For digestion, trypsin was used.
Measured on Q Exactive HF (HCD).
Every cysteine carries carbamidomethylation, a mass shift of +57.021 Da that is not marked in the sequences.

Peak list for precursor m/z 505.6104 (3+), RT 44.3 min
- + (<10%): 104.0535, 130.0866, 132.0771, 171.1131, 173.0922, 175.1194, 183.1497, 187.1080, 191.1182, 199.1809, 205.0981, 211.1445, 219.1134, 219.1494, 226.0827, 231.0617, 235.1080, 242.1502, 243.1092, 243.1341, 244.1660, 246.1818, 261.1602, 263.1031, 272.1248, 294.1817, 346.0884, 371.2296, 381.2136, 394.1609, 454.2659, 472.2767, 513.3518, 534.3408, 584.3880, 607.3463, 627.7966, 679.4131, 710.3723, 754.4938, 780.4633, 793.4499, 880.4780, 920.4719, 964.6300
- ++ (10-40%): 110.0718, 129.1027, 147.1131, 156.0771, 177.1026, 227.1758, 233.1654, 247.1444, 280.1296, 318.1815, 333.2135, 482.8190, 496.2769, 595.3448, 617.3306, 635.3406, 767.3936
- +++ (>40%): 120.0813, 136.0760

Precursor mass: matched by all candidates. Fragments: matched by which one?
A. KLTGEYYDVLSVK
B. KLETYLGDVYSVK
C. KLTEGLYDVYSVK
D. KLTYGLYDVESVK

B, KLETYLGDVYSVK.

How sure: 99%
Labelled peaks: 147.11 y1+; 246.18 y2+; 333.21 y3+; 496.28 y4+; 595.34 y5+; 710.37 y6+; 767.39 y7+; 880.48 y8+; 371.23 b3+; 472.28 b4+; 635.34 b5+; 920.47 b8+; 129.10 y1-H2O+; 130.09 y1-NH3+; 454.27 b4-H2O+; 617.33 b5-H2O+; 607.35 a5+; 272.12 int(GDV); 394.16 int(ETY); 136.08 immonium Y